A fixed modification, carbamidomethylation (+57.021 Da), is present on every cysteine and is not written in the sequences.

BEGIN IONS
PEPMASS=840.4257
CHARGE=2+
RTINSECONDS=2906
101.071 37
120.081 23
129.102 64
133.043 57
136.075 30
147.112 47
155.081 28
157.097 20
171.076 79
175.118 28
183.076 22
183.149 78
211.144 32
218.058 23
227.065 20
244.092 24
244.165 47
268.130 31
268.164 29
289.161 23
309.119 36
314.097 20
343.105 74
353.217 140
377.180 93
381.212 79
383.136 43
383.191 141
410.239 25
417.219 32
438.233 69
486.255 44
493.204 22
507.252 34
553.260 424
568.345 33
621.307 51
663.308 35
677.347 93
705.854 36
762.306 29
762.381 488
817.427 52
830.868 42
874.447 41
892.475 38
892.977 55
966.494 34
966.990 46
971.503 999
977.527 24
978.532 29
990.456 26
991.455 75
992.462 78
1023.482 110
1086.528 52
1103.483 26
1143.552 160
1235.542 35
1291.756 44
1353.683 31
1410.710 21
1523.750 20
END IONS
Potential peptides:
* GVP[Oxidation]GPIGDPGPVGFQGGR (probable)
Modifications: oxidation on P3
Chemical formula: C74H114N22O23
Backbone bonds with an ion: 12 of 17
From protein: Collagen alpha-1(I) chain-like (LOC116295454, A0A6P8I2P7)
Protein positions: 450-467
Ion assignments: 101.071 is immonium Q; 120.081 is immonium F; 129.102 is a2+; 155.081 is GP internal; 157.097 is b2+; 171.076 is P[Oxidation]G internal; 175.118 is y1+; 183.149 is PI-CO internal; 211.144 is PI internal; 268.130 is P[Oxidation]GP internal; 268.164 is GPI internal; 289.161 is y3+; 381.212 is P[Oxidation]GPI internal; 383.191 is PIGD internal; 417.219 is y4+; 438.233 is P[Oxidation]GPIG internal; 486.255 is y10++; 553.260 is P[Oxidation]GPIGD internal; 621.307 is y6+; 677.347 is y14++; 705.854 is y15++; 762.381 is y16++; 817.427 is y8+; 874.447 is y9+; 971.503 is y10+; 1086.528 is y11+; 1143.552 is y12+; 1353.683 is y14+; 1410.710 is y15+; 1523.750 is y16+

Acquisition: The sample analysed here came from Actinia fragacea. Conditions of this sample: material: nematocysts; extract: SDT buffer protein extract, trypsin digest. Peptides were generated by digestion with trypsin. Data were collected on Q Exactive HF.